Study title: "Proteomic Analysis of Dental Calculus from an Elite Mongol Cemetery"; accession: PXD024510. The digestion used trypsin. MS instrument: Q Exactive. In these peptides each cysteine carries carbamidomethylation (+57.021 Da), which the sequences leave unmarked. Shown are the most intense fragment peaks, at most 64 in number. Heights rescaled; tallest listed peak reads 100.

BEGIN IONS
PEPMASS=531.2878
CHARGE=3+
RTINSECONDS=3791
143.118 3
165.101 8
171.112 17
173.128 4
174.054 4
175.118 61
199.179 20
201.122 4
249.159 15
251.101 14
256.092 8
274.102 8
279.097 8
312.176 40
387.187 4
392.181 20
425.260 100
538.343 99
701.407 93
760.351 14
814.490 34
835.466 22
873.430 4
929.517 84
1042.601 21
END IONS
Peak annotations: y(1) (175.118) | y(2) (312.176) | y(3) (425.260) | y(4) (538.343) | y(5) (701.407) | y(6) (814.490) | y(7) (929.517) | y(8) (1042.601) | b(2) (171.112) | b(4) (387.187) | b(7)-H2O (760.351) | b(8)-H2O (873.430) | a(2) (143.118) | DY-CO internal (251.101) | GTD-H2O internal (256.092) | GTD internal (274.102) | DY internal (279.097) | DYL internal (392.181)
Matches:
1) LGTDYLDLYIIHR | 99%
Modifications: none; Theoretical neutral mass: 1590.8406 Da; Backbone bonds with an ion: 10 of 12; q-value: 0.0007; Observed mass: 1590.842 Da